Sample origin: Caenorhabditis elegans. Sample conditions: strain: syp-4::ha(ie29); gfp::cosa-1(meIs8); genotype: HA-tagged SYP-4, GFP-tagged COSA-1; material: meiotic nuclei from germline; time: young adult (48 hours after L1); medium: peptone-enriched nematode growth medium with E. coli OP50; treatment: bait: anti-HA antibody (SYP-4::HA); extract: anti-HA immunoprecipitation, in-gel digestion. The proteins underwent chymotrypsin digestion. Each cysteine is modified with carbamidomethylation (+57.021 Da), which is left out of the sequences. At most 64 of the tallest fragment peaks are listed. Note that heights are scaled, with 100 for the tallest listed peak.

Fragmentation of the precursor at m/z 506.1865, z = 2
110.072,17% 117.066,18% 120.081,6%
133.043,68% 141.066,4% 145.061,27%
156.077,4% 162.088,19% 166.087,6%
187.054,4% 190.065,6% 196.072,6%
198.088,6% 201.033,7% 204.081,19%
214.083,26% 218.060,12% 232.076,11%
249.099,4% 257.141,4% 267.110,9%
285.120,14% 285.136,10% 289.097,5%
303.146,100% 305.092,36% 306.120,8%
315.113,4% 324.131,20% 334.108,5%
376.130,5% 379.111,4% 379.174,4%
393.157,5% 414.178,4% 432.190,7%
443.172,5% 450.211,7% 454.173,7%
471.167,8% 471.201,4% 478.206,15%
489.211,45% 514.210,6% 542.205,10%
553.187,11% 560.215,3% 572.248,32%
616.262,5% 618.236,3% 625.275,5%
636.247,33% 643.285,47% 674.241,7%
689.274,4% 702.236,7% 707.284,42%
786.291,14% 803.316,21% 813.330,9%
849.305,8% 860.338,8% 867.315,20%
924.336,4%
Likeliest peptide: SGCAM[Oxidation]GEHF
Assignment confidence: confident, 99%
Formula: C40H58N12O15S2; Precursor error: -0.2 ppm; Backbone bonds with an ion: 8 of 8; Protein match: ATP synthase subunit alpha, mitochondrial (atp-1, Q9XXK1); Precursor neutral mass: 1010.358 Da
Matched peaks: y1 at 166.087, y2 at 303.146, y3 at 432.190, y4 at 489.211, y5 at 636.247, y6 at 707.284, y7 at 867.315, y8 at 924.336, b2 at 145.061, b3 at 305.092, b4 at 376.130, y2-H2O at 285.136, y3-H2O at 414.178, y4-H2O at 471.201, y5-CH4SO at 572.248, y5-H2O at 618.236, y6-CH4SO at 643.285, y6-H2O at 689.274, y7-CH4SO at 803.316, y7-H2O at 849.305, y8-CH4SO at 860.338, a2 at 117.066, int. GC-CO at 190.065, int. CA-CO at 204.081, int. GC at 218.060, int. CA at 232.076, int. EH-H2O at 249.099, int. EH at 267.110, int. GCA at 289.097, int. GEH-H2O at 306.120, int. GEH at 324.131, int. M[Oxidation]GE at 334.108, int. CAM[Oxidation] at 379.111, int. M[Oxidation]GEH at 471.167, immonium H at 110.072, immonium F at 120.081, immonium C(cam) at 133.043